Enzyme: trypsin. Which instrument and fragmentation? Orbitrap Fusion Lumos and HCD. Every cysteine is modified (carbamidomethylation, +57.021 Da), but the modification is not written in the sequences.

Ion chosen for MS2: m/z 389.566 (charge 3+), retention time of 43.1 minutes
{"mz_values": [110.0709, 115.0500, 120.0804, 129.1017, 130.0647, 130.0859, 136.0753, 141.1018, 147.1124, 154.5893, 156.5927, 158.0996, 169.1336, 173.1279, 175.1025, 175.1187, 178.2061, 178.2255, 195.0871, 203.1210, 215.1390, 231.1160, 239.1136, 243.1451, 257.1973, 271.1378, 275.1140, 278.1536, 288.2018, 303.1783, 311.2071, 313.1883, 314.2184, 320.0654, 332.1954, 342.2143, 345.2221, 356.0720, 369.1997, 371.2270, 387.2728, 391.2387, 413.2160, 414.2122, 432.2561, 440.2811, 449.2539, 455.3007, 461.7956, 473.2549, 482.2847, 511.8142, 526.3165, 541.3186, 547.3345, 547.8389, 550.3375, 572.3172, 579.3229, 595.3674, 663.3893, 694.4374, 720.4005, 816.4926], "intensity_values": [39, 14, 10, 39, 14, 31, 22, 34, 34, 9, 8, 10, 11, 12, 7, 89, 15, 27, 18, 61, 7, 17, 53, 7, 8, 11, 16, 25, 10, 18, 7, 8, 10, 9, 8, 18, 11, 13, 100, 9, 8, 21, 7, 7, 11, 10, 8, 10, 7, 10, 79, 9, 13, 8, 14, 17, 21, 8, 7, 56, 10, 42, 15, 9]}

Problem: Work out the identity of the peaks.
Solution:
y_1: 175.12
y_2++: 156.59
y_3: 369.20
y_4: 482.28
y_5: 595.37
y_6: 694.44
b_2: 231.12
b_3: 473.25
b_4: 572.32
b_4-NH3++: 278.15
b_6-NH3++: 391.24
a_2: 203.12
int(GH): 195.09
int(VK(gg)-CO): 314.22
int(VK(gg)): 342.21
int(K(gg)VL): 455.30
Imm-H: 110.07

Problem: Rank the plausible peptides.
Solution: MVK(gg)VLLGHR
Probability correct: 99%

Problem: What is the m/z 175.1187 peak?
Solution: Identity of m/z 175.1187: y_1 - the last residue (R), charge 1+.

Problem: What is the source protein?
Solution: E3 ubiquitin-protein ligase HERC2 (HERC2, O95714), residues 3144 to 3152.

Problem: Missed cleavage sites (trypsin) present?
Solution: No missed cleavages.

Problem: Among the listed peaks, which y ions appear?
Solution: y1, y2, y3, y4, y5 and y6.